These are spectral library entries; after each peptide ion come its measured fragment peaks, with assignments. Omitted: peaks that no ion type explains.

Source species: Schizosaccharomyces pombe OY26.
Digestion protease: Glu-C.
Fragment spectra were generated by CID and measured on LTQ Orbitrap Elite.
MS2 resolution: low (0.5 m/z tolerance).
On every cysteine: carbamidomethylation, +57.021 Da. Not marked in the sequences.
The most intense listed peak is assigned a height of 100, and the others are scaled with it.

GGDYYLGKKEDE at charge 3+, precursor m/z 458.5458
<pre>
#1 moz 230.1 | h 2 | id b3
#2 moz 353.3 | h 3 | id y6^2
#3 moz 420.7 | h 4 | id y10^3
#4 moz 427.9 | h 2 | id b8^2
#5 moz 491.3 | h 14 | id y8^2
#6 moz 573.0 | h 68 | id y9^2
#7 moz 613.8 | h 3 | id b11^2
#8 moz 630.6 | h 100 | id y10^2
#9 moz 659.1 | h 9 | id y11^2
</pre>
Confidence in the match: confident

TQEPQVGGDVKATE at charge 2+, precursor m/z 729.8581
<pre>
#1 moz 230.0 | h 14 | id b2
#2 moz 249.1 | h 6 | id y2
#3 moz 359.0 | h 23 | id b3
#4 moz 529.2 | h 5 | id y5-18
#5 moz 547.2 | h 17 | id y5
#6 moz 548.3 | h 7 | id y5 iso1
#7 moz 551.0 | h 26 | id y11^2
#8 moz 567.1 | h 5 | id b5-17
#9 moz 584.3 | h 5 | id b5
#10 moz 645.2 | h 9 | id y6-17
#11 moz 656.4 | h 16 | id b13^2
#12 moz 662.4 | h 6 | id y6
#13 moz 665.3 | h 12 | id b6-18
#14 moz 683.3 | h 22 | id b6
#15 moz 701.3 | h 5 | id y7-18
#16 moz 758.2 | h 11 | id y8-18
#17 moz 776.3 | h 74 | id y8
#18 moz 777.3 | h 19 | id y8 iso1
#19 moz 875.4 | h 20 | id y9
#20 moz 876.5 | h 7 | id y9 iso1
#21 moz 912.3 | h 7 | id b9
#22 moz 1011.4 | h 15 | id b10
#23 moz 1082.5 | h 9 | id y11-18
#24 moz 1100.5 | h 100 | id y11
#25 moz 1101.5 | h 42 | id y11 iso1
#26 moz 1139.5 | h 8 | id b11
#27 moz 1210.5 | h 10 | id b12
#28 moz 1211.6 | h 14 | id y12-18
#29 moz 1212.7 | h 6 | id y12-18 iso1
#30 moz 1229.4 | h 26 | id y12
#31 moz 1230.5 | h 12 | id y12 iso1
</pre>
Confidence in the match: confident

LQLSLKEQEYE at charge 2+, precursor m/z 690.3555
<pre>
#1 moz 225.1 | h 11 | id b2-17
#2 moz 242.1 | h 37 | id b2
#3 moz 311.1 | h 34 | id y2
#4 moz 355.2 | h 15 | id b3
#5 moz 413.2 | h 18 | id y6^2
#6 moz 424.3 | h 8 | id b4-18
#7 moz 442.3 | h 9 | id b4
#8 moz 535.3 | h 11 | id b9^2
#9 moz 537.4 | h 11 | id b5-18
#10 moz 550.2 | h 7 | id y4-18
#11 moz 555.4 | h 15 | id b5
#12 moz 617.1 | h 28 | id b10^2
#13 moz 634.0 | h 7 | id y10^2
#14 moz 807.4 | h 7 | id y6-18
#15 moz 812.6 | h 9 | id b7
#16 moz 825.4 | h 51 | id y6
#17 moz 826.4 | h 14 | id y6 iso1
#18 moz 912.5 | h 8 | id a8
#19 moz 923.5 | h 8 | id b8-17
#20 moz 938.5 | h 27 | id y7
#21 moz 939.5 | h 9 | id y7 iso1
#22 moz 940.6 | h 26 | id b8
#23 moz 941.6 | h 8 | id b8 iso1
#24 moz 1025.5 | h 72 | id y8
#25 moz 1026.5 | h 21 | id y8 iso1
#26 moz 1069.7 | h 82 | id b9
#27 moz 1070.7 | h 33 | id b9 iso1
#28 moz 1138.6 | h 100 | id y9
#29 moz 1139.6 | h 35 | id y9 iso1
#30 moz 1232.7 | h 16 | id b10
</pre>
Confidence in the match: confident